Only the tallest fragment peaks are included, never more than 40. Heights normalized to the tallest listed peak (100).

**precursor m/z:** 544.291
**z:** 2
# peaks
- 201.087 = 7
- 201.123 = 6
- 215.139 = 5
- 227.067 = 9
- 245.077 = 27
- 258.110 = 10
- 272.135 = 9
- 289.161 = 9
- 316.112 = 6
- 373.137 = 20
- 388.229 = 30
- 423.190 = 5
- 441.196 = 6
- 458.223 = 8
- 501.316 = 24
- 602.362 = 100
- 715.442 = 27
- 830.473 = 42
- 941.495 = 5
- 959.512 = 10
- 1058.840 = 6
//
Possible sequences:
#1 GAEDITIVNR, confident
PTMs: none | Share of listed intensity explained: 92% | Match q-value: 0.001 | Source protein: Glutamyl-tRNA reductase (hemA, B1XLK6) | Residues: 205-214 | Neutral mass: 1086.567 Da | Residues whose order the peaks leave open: G1-A2, N9-R10
Assignments:
| m/z | ion |
|---|---|
| 201.087 | AE internal |
| 215.139 | IT internal |
| 227.067 | ED-H2O internal |
| 245.077 | ED internal |
| 258.110 | b3 |
| 272.135 | y2-NH3 |
| 289.161 | y2 |
| 316.112 | AED internal |
| 373.137 | b4 |
| 388.229 | y3 |
| 501.316 | y4 |
| 602.362 | y5 |
| 715.442 | y6 |
| 830.473 | y7 |
| 941.495 | y8-H2O |
| 959.512 | y8 |

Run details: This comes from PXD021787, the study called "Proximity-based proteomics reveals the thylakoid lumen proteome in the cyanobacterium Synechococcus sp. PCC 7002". Species listed for the study: Synechococcus sp. and Picosynechococcus sp. PCC 7002. Sample conditions: strain: PCC 7002; material: cells; medium: A+ medium, 37 °C, continuous light; treatment: biotin-phenol 2.5 mM 30 min then H2O2 10 mM 1 min (APEX2 labelling); extract: streptavidin enrichment of biotinylated proteins, on-bead trypsin digest. Protein digestion was performed with trypsin. The mass spectrometer was Q Exactive HF-X. The peak lists were processed by MaxQuant, which moves fragments of known charge to their 1+ m/z.